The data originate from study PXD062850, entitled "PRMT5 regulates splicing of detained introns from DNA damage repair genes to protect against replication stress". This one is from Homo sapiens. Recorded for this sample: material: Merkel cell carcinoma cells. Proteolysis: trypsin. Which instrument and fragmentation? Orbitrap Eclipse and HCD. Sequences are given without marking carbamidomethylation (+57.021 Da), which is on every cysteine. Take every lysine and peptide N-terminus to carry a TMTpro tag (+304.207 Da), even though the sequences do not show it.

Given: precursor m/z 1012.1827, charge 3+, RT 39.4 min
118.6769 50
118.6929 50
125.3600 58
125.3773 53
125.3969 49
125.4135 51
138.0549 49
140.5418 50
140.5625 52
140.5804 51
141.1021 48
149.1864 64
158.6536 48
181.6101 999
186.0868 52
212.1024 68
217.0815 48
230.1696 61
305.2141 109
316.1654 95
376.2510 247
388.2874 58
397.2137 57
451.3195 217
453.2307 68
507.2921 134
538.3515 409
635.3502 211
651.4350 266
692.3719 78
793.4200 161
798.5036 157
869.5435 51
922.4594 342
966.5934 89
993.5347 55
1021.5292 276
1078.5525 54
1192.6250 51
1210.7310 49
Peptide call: AMQGTEVGQTDQTDSTGGPAFLSK, 99%
PTMs: only the fixed ones
Mass error: +1.7 ppm
Explained intensity: 61%
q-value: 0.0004
Protein match: Transport and Golgi organization protein 1 homolog (MIA3, Q5JRA6)
Taxon: Homo sapiens
Peak assignments: 538.3515 [y2], 922.4594 [b6], 1021.5292 [b7], 651.4350 [y3], 376.2510 [b1], 451.3195 [y1], 635.3502 [b3], 793.4200 [b5], 798.5036 [y4], 507.2921 [b2], 305.2141 [whole tag], 316.1654 [int. PAF], 966.5934 [y6], 692.3719 [b4], 212.1024 [int. GGP], 993.5347 [a7], 1078.5525 [b8], 186.0868 [int. QG], 869.5435 [y5], 217.0815 [int. TD]